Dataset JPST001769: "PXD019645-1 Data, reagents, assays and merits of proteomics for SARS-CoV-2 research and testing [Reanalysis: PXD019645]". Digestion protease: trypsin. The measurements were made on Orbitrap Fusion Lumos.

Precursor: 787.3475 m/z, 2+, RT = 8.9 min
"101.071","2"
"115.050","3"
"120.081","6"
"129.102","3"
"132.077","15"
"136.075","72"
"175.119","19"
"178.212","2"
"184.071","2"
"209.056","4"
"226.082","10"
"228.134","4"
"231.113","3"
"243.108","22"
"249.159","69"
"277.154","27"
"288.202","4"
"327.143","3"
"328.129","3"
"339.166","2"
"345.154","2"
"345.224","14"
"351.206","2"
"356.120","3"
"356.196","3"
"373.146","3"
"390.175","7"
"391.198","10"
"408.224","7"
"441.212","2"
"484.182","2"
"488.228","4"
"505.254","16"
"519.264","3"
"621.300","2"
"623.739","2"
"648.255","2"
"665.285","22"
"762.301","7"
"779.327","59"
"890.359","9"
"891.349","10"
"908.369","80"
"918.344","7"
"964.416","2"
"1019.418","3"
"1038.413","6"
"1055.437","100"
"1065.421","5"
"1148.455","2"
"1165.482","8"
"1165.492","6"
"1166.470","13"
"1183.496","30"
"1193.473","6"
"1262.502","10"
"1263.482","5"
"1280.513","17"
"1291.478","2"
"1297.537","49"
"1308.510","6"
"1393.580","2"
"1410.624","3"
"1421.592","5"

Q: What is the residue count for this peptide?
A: Residues: 12.

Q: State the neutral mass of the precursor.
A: Mass (neutral) 1572.680 Da, computed as (m/z − 1.00728) × 2.

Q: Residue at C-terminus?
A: Arginine (R).

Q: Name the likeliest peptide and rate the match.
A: YLNQFENC(cam)C(cam)GLR - secure

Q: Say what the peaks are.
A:
* 101.071 = Imm-Q
* 120.081 = Imm-F
* 136.075 = Imm-Y
* 175.119 = y1
* 228.134 = internal LN
* 243.108 = internal NQ
* 249.159 = a2
* 277.154 = b2
* 288.202 = y2
* 345.224 = y3
* 390.175 = internal NQF
* 391.198 = b3
* 488.228 = y4-NH3
* 505.254 = y4
* 648.255 = y5-NH3
* 665.285 = y5
* 762.301 = y6-NH3
* 779.327 = y6
* 890.359 = y7-H2O
* 891.349 = y7-NH3
* 908.369 = y7
* 1038.413 = y8-NH3
* 1055.437 = y8
* 1165.492 = y9-H2O
* 1166.470 = y9-NH3
* 1183.496 = y9
* 1280.513 = y10-NH3
* 1297.537 = y10
* 1410.624 = y11